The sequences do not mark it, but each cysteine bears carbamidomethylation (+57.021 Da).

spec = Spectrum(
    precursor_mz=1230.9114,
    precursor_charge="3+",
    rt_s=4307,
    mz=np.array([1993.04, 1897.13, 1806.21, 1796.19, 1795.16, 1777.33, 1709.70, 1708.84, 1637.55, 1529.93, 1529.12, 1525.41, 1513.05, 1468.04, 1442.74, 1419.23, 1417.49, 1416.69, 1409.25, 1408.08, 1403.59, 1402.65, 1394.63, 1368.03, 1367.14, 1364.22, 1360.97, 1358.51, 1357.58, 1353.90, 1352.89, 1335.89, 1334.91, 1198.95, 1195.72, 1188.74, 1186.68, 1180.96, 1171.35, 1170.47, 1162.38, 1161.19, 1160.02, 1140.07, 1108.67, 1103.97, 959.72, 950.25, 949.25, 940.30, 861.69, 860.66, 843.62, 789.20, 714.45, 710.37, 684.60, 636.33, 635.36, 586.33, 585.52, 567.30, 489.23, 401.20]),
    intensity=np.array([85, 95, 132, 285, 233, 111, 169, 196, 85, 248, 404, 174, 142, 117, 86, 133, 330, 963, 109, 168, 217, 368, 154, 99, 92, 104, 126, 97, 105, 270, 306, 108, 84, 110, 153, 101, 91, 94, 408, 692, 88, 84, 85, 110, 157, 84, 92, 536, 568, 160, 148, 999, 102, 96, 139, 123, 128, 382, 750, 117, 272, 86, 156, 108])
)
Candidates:
#1 CCTESLVNRRPCFSD[Methyl]LTLDETYVPKPFDEK | outside chance
#2 CCTESLVNR[Methyl]RPCFSDLTLDETYVPKPFDEK | outside chance
#3 CCTESLVNRR[Methyl]PCFSDLTLDETYVPKPFDEK | outside chance
#4 CCTE[Methyl]SLVNRRPCFSDLTLDETYVPKPFDEK | outside chance
The peaks do not settle the modification site.
Observed mass: 3689.712 Da
What each peak is under the best match: 860.66: y7 | 635.36: y5 | 1170.47: b19++ | 949.25: b15++ | 1529.12: b25++ | 636.33: y5 isotope | 1352.89: y11 | 1796.19: y15 isotope | 1353.90: y11 isotope | 1795.16: y15 | 940.30: b15-H2O++ | 861.69: y7 isotope | 1468.04: y12 | 1335.89: y11-NH3 | 1364.22: y22++ | 843.62: y7-NH3 | 1897.13: b15 | 959.72: y8 | 1160.02: y19++ | 1334.91: y11-H2O

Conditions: In terms of species, the sample is from Ovis aries. The sample: strain: Ile-de-France; material: granulosa cells from preovulatory follicles; fraction: gel band 2. Protease: trypsin. Instrument used: LTQ Orbitrap Velos. The fragment scans are low resolution (about ±0.5 m/z).